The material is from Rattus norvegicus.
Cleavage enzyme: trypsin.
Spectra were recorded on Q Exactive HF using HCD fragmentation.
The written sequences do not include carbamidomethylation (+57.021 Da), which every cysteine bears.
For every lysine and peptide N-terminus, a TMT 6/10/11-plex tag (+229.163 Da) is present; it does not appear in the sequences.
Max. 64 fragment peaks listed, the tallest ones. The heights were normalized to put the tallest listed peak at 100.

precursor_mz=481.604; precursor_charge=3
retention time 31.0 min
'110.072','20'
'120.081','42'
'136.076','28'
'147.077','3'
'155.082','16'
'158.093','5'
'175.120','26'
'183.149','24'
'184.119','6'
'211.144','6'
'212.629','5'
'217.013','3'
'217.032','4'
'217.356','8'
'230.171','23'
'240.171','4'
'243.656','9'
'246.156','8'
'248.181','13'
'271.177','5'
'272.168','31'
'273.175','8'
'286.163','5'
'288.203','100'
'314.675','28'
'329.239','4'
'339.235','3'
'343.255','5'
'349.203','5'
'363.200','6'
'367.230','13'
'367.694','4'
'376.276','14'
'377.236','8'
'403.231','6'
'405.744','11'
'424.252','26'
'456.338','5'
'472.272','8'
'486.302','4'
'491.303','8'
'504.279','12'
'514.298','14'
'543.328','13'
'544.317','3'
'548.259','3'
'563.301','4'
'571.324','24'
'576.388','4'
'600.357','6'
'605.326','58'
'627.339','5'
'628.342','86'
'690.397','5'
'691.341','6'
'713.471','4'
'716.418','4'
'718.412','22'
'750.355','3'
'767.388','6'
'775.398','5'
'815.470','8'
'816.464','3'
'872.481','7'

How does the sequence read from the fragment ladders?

The precursor's neutral mass is 1441.790 Da, given m/z 481.604 and charge 3+.

Stepping through the y ions from the C-terminus, beginning from water plus a proton (19.018):
y1 175.120: +156.102 = R
y2 288.203: +113.083 = L/I
y3 403.231: +115.028 = D
y4 504.279: +101.048 = T
y5 605.326: +101.047 = T
y6 718.412: +113.086 = L/I
y7 815.470: +97.058 = P
y8 872.481: +57.011 = G
Whole peptide (MH+) minus the last y ion: 570.32 = residues left unassigned

From a start of one proton (1.007), the b ions read from the N-terminal end:
b1 367.230: +366.223 = H with the terminal +229.16
b2 424.252: +57.022 = G
b3 571.324: +147.072 = F
b4 628.342: +57.018 = G

With a calculated mass of 1441.788 Da, HGFGPITTDIR is the matched peptide. Note that the steps do not separate L from I.

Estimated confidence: near certain
Peak assignments: 175.120: y1, 288.203: y2, 403.231: y3, 504.279: y4, 605.326: y5, 718.412: y6, 815.470: y7, 872.481: y8, 367.230: b1, 184.119: b1++, 424.252: b2, 212.629: b2++, 571.324: b3, 286.163: b3++, 628.342: b4, 314.675: b4++, 363.200: b5++, 158.093: y1-NH3, 271.177: y2-NH3, 339.235: a1, 543.328: a3, 155.082: int(GP), 183.149: int(PI-CO), 211.144: int(PI), 110.072: imm. H, 120.081: imm. F, 230.171: whole tag